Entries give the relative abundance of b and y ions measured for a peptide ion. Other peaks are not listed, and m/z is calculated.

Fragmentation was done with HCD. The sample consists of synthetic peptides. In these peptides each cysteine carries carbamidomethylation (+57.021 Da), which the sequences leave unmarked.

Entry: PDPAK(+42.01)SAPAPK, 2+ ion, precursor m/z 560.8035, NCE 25
213.087 (16) b2
244.166 (8) y2
381.177 (2) b4
412.255 (4) y4
454.764 (100) y9^2
483.293 (2) y5
512.277 (7) y10^2
551.282 (4) b5
570.325 (8) y6
638.314 (1) b6
709.352 (2) b7
740.430 (4) y7
811.467 (3) y8
877.441 (4) b9
908.520 (26) y9
1023.547 (3) y10

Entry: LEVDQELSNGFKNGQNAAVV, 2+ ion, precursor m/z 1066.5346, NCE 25
217.155 (16) y2
243.134 (48) b2
457.229 (19) b4
585.288 (32) b5
714.330 (59) b6
766.373 (10) b14^2
772.395 (9) y8
827.415 (51) b7
887.424 (30) b16^2
914.447 (83) b8
922.942 (98) b17^2
958.461 (100) b18^2
1007.995 (64) b19^2
1028.490 (14) b9
1104.580 (32) y11
1218.623 (19) y12
1232.579 (19) b11
1305.655 (37) y13
1418.739 (16) y14
1474.717 (16) b13

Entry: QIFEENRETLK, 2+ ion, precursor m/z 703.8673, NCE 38
147.113 (41) y1
242.150 (24) b2
260.197 (16) y2
361.245 (8) y3
380.719 (2) y6^2
389.218 (4) b3
445.241 (2) y7^2
490.287 (5) y4
509.762 (3) y8^2
583.296 (12) y9^2
630.815 (5) b10^2
639.838 (4) y10^2
646.388 (6) y5
760.431 (29) y6
889.474 (29) y7
917.448 (2) b7
1018.516 (39) y8
1046.490 (2) b8
1165.585 (100) y9
1260.622 (4) b10
1278.669 (7) y10

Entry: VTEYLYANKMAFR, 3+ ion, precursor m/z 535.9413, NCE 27
175.119 (3) y1
201.123 (22) b2
322.187 (2) y2
383.705 (2) y6^2
393.224 (6) y3
419.224 (5) y7^2
493.229 (1) b4
500.755 (21) y8^2
524.265 (11) y4
557.297 (23) y9^2
638.829 (50) y10^2
652.360 (3) y5
703.350 (99) y11^2
753.874 (100) y12^2
766.403 (9) y6
837.440 (17) y7
1000.503 (17) y8
1113.587 (5) y9
1276.651 (1) y10

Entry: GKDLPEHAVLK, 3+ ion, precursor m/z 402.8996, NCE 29
147.113 (23) y1
186.124 (17) b2
256.147 (1) b5^2
260.197 (13) y2
284.184 (13) y5^2
301.151 (10) b3
359.265 (6) y3
389.198 (20) b7^2
397.232 (100) y7^2
414.235 (13) b4
424.717 (25) b8^2
430.302 (20) y4
453.774 (9) y8^2
474.251 (9) b9^2
511.287 (16) b5
530.793 (2) b10^2
567.361 (19) y5
640.330 (7) b6
696.404 (11) y6
777.389 (1) b7
793.457 (44) y7
848.426 (4) b8
947.495 (4) b9

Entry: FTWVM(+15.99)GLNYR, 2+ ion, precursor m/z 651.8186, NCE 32
175.119 (14) y1
249.123 (18) b2
338.182 (8) y2
385.187 (4) y6^2
434.721 (8) y7^2
435.203 (15) b3
452.225 (16) y3
527.761 (9) y8^2
534.271 (4) b4
565.309 (7) y4
578.284 (3) y9^2
622.331 (74) y5
769.366 (100) y6
851.412 (2) b7
868.435 (61) y7
1054.514 (28) y8
1155.562 (4) y9

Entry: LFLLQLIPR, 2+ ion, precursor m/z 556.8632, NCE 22
175.119 (3) y1
261.160 (86) b2
272.172 (100) y2
313.703 (6) y5^2
370.245 (4) y6^2
374.244 (65) b3
385.256 (42) y3
426.787 (32) y7^2
487.328 (23) b4
498.340 (42) y4
500.321 (12) y8^2
615.386 (17) b5
626.398 (79) y5
728.471 (29) b6
739.482 (62) y6
841.555 (28) b7
852.567 (74) y7
999.635 (5) y8